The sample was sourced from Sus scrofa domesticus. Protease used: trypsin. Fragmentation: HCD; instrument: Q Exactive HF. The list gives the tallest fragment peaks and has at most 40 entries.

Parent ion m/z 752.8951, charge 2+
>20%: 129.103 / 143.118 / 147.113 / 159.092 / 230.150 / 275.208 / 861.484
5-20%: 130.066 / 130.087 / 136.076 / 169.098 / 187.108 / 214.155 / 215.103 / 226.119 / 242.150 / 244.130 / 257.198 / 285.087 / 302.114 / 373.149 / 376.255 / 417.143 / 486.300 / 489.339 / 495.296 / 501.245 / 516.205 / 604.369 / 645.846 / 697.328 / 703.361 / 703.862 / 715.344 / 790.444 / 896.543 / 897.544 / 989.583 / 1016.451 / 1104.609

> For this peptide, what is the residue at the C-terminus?
It is lysine (K).

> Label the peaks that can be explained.
y1-H2O 129.10 | y1-NH3 130.09 | y1 147.11 | immonium W 159.09 | a2 187.11 | b2 215.10 | internal-TK 230.15 | internal-DK 244.13 | y2-H2O 257.20 | y2 275.21 | internal-DW 302.11 | internal-AWD 373.15 | y3 376.26 | internal-DWD 417.14 | y4 489.34 | y8++ 495.30 | internal-WDKA 501.25 | b4 516.21 | y5 604.37 | y10++ 645.85 | b6-H2O 697.33 | y11++ 703.36 | y11++ 13C 703.86 | b6 715.34 | y6 790.44 | y7 861.48 | y8 989.58 | b8 1016.45 | y9 1104.61

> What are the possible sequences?
VDWDKAWDITKK (99%)

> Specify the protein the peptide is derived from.
Alpha-1,4 glucan phosphorylase (PYGB, A0A5G2QWP3), residues 365 to 376; number of other genes with the same peptide: 15.

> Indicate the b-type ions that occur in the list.
b2, b4, b6 and b8.

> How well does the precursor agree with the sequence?
Calculated m/z: 752.8934; error: +2.3 ppm.